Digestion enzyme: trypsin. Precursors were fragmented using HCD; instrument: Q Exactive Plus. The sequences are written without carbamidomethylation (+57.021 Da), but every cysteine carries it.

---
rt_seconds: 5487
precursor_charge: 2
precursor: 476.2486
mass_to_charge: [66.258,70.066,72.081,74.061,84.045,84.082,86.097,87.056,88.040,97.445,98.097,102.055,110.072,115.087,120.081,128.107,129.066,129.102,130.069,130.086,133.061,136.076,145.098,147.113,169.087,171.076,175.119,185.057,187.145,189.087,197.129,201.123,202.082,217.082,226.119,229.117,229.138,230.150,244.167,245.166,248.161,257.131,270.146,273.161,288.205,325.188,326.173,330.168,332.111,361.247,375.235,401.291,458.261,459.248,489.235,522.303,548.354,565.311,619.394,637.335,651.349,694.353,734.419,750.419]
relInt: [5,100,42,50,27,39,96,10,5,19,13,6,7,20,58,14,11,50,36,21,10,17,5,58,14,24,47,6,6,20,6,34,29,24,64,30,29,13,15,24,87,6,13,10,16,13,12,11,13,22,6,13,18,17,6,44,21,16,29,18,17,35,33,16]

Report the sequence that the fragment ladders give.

The neutral mass of the precursor (m/z 476.2486, 2+) is 950.483 Da.

Reading from the C-terminal end, the y series starts at water plus a proton (19.018):
y1 175.119: +156.101 = R
y2 288.205: +113.086 = L/I
y3 375.235: +87.030 = S
y4 522.303: +147.068 = F
y5 637.335: +115.032 = D
y6 750.419: +113.084 = L/I
From the final y ion to the whole peptide (MH+): 201.07 = possibly N + S (order not shown)

Sequence with mass gaps: {201.07}LDFSLR. Read L as L or I.

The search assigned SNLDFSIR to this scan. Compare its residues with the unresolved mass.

201.07 = SN (calculated 201.075)
Whole peptide: calculated 950.482 Da, measured 950.483.

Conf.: very strong
Fragment annotation: y1 +R (175.12); y2 +I (288.21); y3 +S (375.24); y4 +F (522.30); y5 +D (637.34); y6 +L (750.42); b2 +SN (202.08); b2-NH3 (185.06); immonium L/I (86.10); immonium N (87.06); immonium D (88.04); immonium F (120.08)